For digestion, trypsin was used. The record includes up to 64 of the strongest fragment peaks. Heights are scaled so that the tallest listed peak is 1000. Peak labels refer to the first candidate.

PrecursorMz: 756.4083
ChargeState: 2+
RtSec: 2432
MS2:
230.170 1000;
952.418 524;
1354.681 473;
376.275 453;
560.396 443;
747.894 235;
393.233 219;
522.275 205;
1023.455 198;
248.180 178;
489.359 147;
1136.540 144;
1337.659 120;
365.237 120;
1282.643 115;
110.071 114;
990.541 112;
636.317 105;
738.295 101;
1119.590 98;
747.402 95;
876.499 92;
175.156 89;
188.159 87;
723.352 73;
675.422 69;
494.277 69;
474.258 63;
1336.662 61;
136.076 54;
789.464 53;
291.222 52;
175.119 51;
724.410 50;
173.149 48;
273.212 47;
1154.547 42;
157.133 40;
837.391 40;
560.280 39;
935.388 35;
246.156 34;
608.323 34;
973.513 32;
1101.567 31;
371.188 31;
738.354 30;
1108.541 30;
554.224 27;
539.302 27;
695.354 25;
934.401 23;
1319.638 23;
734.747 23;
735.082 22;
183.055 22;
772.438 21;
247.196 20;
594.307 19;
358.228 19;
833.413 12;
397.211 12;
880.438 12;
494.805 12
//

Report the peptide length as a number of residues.
9 residues.

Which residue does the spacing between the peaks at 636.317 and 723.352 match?
With a residue mass of 87.032, serine (S) matches the gap of 87.035.

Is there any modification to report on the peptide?
The answer is yes: a TMT 6/10/11-plex tag on the N-terminus and a TMT 6/10/11-plex tag on K9.

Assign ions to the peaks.
136.076 imm. Y, 230.170 cleaved tag, 365.237 a(1), 376.275 y(1), 393.233 b(1), 489.359 y(2), 494.277 a(2), 522.275 b(2), 560.396 y(3), 608.323 a(3), 636.317 b(3), 675.422 y(4), 695.354 a(4), 723.352 b(4), 747.402 precursor-H2O++, 747.894 precursor-NH3++, 772.438 y(5)-NH3, 789.464 y(5), 837.391 b(5), 876.499 y(6), 934.401 b(6)-H2O, 935.388 b(6)-NH3, 952.418 b(6), 973.513 y(7)-NH3, 990.541 y(7), 1023.455 b(7), 1101.567 y(8)-H2O, 1108.541 a(8), 1119.590 y(8), 1136.540 b(8)

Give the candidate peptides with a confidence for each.
[TMT6plex]-YENSNDALK[TMT6plex]
Match confidence: very high, 99%

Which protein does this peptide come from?
Rhoptry neck protein 3 (PF3D7_1252100, Q8I4R5), residues 1142 to 1150.

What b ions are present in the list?
b1, b2, b3, b4, b5, b6, b7 and b8.